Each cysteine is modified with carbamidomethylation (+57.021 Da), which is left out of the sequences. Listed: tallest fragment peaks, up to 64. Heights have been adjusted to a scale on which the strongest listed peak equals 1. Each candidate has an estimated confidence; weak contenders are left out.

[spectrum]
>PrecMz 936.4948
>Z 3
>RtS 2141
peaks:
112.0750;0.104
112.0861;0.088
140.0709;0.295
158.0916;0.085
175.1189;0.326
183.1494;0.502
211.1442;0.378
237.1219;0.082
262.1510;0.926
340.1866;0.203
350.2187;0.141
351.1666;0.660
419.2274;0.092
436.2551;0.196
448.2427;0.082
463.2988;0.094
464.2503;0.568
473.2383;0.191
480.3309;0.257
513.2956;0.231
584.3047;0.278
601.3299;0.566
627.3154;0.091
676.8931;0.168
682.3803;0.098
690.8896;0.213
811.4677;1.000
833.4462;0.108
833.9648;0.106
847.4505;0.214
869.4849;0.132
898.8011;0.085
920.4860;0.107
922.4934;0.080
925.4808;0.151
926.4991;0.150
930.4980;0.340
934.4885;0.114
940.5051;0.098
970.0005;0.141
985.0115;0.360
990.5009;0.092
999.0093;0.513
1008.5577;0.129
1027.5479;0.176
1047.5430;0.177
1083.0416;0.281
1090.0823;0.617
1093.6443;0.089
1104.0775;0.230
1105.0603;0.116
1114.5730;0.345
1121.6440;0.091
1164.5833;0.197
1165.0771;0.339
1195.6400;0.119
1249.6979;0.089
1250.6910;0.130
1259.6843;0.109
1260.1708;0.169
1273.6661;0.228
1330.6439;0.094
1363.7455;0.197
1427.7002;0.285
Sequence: LPLRYPERLQNPSESSEPIPLESR (prob. 99%)
Precursor mass error: +0.4 ppm
Matched intensity: 68%
Neutral mass: 2806.463 Da
Order not fixed by the main ion series: L3-R4, P6-E7, L9-N11, S13-E14, P20-E22
Assigned peaks:
112.0861  imm. R-NH3
158.0916  y1-NH3
175.1189  y1
183.1494  a2
211.1442  b2
262.1510  y2
340.1866  EPI internal
463.2988  b4-NH3
480.3309  b4
513.2956  b8²⁺
584.3047  y5-NH3
601.3299  y5
682.3803  b11-NH3²⁺
690.8896  b11²⁺
811.4677  y7
847.4505  b14²⁺
869.4849  b7
898.8011  y23³⁺
922.4934  y8-H2O
925.4808  b16-H2O²⁺
930.4980  prec-H2O³⁺
934.4885  b16²⁺
940.5051  y8
970.0005  y17²⁺
990.5009  b17-NH3²⁺
999.0093  b17²⁺
1008.5577  b8-NH3
1027.5479  y9
1047.5430  b18²⁺
1083.0416  y19²⁺
1104.0775  b19²⁺
1114.5730  y10
1121.6440  b9-NH3
1164.5833  y20²⁺
1165.0771  y20²⁺ isotope
1249.6979  b10-NH3
1250.6910  b10-NH3 isotope
1273.6661  b22²⁺
1330.6439  y12
1363.7455  b11-NH3
1427.7002  y13

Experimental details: Conditions of this sample: run type: standard. The spectra were recorded with HCD fragmentation. Sample: chemically synthesised peptides.